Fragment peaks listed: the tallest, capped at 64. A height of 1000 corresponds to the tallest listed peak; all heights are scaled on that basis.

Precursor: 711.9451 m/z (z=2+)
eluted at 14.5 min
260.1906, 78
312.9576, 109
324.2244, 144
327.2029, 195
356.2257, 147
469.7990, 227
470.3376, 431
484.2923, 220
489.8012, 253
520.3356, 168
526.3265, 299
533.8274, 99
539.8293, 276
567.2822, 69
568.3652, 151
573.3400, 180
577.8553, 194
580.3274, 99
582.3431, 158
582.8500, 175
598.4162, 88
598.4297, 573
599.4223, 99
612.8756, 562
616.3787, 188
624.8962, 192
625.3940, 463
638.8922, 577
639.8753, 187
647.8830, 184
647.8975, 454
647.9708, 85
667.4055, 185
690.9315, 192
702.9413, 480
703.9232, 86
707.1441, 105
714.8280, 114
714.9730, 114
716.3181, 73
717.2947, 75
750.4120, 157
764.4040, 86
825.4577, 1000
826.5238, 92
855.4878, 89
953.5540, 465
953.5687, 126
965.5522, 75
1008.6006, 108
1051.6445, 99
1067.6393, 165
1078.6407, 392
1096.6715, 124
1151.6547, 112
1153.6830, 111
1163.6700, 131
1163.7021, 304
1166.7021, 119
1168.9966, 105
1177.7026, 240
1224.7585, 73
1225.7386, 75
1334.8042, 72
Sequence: VVAGGGRIDKPILK 0.99
Mods: none; Formula: C64H115N19O17; From protein: Large ribosomal subunit protein uL2 (Rpl8, P62918); Species: Mus musculus
Explained peaks:
260.1906, 78 unknown
312.9576, 109 unknown
324.2244, 144 unknown
327.2029, 195 b4
356.2257, 147 unknown
469.7990, 227 unknown
470.3376, 431 y4
484.2923, 220 unknown
489.8012, 253 unknown
520.3356, 168 y9++
526.3265, 299 unknown
533.8274, 99 unknown
539.8293, 276 unknown
567.2822, 69 unknown
568.3652, 151 unknown
573.3400, 180 b12-H2O++
577.8553, 194 unknown
580.3274, 99 b7-NH3
582.3431, 158 b12++
582.8500, 175 b12++ isotope
598.4162, 88 unknown
598.4297, 573 y5
599.4223, 99 unknown
612.8756, 562 y12++
616.3787, 188 unknown
624.8962, 192 unknown
625.3940, 463 unknown
638.8922, 577 b13++
639.8753, 187 unknown
647.8830, 184 unknown
647.8975, 454 unknown
647.9708, 85 unknown
667.4055, 185 unknown
690.9315, 192 unknown
702.9413, 480 precursor-H2O++
703.9232, 86 unknown
707.1441, 105 unknown
714.8280, 114 unknown
714.9730, 114 unknown
716.3181, 73 unknown
717.2947, 75 unknown
750.4120, 157 unknown
764.4040, 86 unknown
825.4577, 1000 b9
826.5238, 92 y7
855.4878, 89 unknown
953.5540, 465 b10
953.5687, 126 unknown
965.5522, 75 unknown
1008.6006, 108 unknown
1051.6445, 99 unknown
1067.6393, 165 unknown
1078.6407, 392 unknown
1096.6715, 124 y10
1151.6547, 112 unknown
1153.6830, 111 y11
1163.6700, 131 unknown
1163.7021, 304 b12
1166.7021, 119 unknown
1168.9966, 105 unknown
1177.7026, 240 unknown
1224.7585, 73 y12
1225.7386, 75 unknown
1334.8042, 72 unknown

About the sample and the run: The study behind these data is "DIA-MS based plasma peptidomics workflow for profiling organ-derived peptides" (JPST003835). The sample was prepared from Mus musculus. Sample conditions: material: liver; extract: endogenous peptide extract. The spectra come from peptides that were not subjected to protease digestion. Tandem mass spectra were obtained on timsTOF HT.